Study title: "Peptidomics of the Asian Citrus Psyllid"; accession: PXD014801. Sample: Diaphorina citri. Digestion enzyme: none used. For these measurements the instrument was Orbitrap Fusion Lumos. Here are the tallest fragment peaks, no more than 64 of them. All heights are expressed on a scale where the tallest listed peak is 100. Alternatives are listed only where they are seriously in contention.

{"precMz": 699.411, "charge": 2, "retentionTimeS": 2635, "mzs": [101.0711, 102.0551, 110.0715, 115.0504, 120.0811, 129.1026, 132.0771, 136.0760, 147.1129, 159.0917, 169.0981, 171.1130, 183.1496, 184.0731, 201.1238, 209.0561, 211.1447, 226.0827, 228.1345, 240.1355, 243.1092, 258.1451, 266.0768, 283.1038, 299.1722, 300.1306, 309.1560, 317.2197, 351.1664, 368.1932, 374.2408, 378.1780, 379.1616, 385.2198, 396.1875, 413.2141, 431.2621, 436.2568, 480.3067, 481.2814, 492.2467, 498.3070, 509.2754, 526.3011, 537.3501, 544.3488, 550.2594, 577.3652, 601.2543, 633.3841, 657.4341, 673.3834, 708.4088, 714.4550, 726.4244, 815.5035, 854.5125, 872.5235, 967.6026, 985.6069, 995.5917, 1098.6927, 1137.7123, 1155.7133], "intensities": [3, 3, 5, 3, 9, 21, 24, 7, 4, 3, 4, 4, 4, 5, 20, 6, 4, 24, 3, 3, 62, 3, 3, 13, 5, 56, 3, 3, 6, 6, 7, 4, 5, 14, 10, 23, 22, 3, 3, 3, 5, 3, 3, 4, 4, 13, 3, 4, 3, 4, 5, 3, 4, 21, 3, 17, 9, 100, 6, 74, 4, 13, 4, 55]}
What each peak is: y10 = 872.5235; y11 = 985.6069; b2 = 243.1092; b3 = 300.1306; y13 = 1155.7133; b2-NH3 = 226.0827; b4 = 413.2141; y5 = 431.2621; y1-H2O = 129.1026; y8 = 714.4550; y9 = 815.5035; a4 = 385.2198; y6 = 544.3488; b3-NH3 = 283.1038; y12 = 1098.6927; b4-NH3 = 396.1875; y10-H2O = 854.5125; y4 = 374.2408; y11-H2O = 967.6026; y7 = 657.4341; int QGL = 299.1722; int GL = 171.1130; b5 = 526.3011; y14-H2O(2+) = 633.3841; y13-H2O = 1137.7123; y1 = 147.1129; int LGG = 228.1345; int GG = 115.0504; y3 = 317.2197; a5 = 498.3070; b5-NH3 = 509.2754; Imm-Q = 101.0711
Rank 1: NQGLLGTGLLGGGLK
Est. probability: 99%
Alternative assignments: none
Modified residues: none
Formula: C61H108N18O19
Matched intensity: 78%
Taxon: Diaphorina citri